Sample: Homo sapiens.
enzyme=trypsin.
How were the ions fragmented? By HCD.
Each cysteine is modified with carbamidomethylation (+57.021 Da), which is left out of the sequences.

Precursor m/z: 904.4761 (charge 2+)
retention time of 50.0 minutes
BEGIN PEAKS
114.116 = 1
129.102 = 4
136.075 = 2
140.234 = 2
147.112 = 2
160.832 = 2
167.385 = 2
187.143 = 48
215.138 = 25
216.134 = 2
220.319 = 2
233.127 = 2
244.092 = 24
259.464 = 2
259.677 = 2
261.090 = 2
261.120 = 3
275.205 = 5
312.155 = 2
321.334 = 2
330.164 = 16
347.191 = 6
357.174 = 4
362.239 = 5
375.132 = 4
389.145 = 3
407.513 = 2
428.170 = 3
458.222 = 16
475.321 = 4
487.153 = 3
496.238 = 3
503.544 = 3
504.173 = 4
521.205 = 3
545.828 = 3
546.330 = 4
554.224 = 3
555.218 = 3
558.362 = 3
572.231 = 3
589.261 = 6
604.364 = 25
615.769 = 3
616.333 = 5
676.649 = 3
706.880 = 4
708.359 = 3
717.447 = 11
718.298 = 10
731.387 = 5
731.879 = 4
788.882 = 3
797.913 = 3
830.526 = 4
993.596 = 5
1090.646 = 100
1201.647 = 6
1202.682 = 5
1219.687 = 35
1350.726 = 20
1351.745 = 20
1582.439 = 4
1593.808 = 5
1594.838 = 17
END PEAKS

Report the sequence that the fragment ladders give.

A precursor at m/z 904.4761 with charge 2+ means a neutral mass of 1806.938 Da.

The y ladder begins at 19.018 (water plus a proton) and is read from the C-terminus:
y1 147.112: +128.094 = K
y2 275.205: +128.093 = K
y3 362.239: +87.034 = S
y4 475.321: +113.082 = L/I
y5 604.364: +129.043 = E
y6 717.447: +113.083 = L/I
y7 830.526: +113.079 = L/I
y8 993.596: +163.070 = Y
y9 1090.646: +97.050 = P
y10 1219.687: +129.041 = E
y11 1350.726: +131.039 = M
y13 1593.808: +243.082 = maybe D + Q, or E + N, or G + W; order not shown
Beyond the last y ion, up to the whole peptide (MH+): 214.14 = maybe L/I + T; order not shown

b ladder from the N-terminus, baseline proton = 1.007:
b2 215.138: +214.131 = maybe L/I + T; order not shown
b3 330.164: +115.026 = D
b4 458.222: +128.058 = Q
b5 589.261: +131.039 = M
b6 718.298: +129.037 = E

So far the sequence reads (214.131 Da)DQMEPYLLELSKK, with masses in place of the unread parts. I and L are not distinguished.

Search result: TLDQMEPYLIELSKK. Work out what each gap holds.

- TL: calculated 214.132, observed 214.131
Whole peptide: calculated 1806.944 Da, measured 1806.938.

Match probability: 99%
Matched peaks: 129.102 y1-18; 136.075 imm. Y; 147.112 y1; 187.143 a2; 215.138 b2; 216.134 int SK; 233.127 int PY-28; 244.092 int DQ; 261.090 int ME; 261.120 int PY; 275.205 y2; 312.155 b3-18; 330.164 b3; 357.174 int LDQ; 362.239 y3; 375.132 int DQM; 389.145 int QME; 458.222 b4; 475.321 y4; 504.173 int DQME; 521.205 int MEPY; 545.828 y9^2; 546.330 y9^2+i; 572.231 b5-17; 589.261 b5; 604.364 y5; 616.333 int PYLIE; 717.447 y6; 718.298 b6; 731.387 y12-17^2; 830.526 y7; 993.596 y8; 1090.646 y9; 1219.687 y10; 1350.726 y11; 1593.808 y13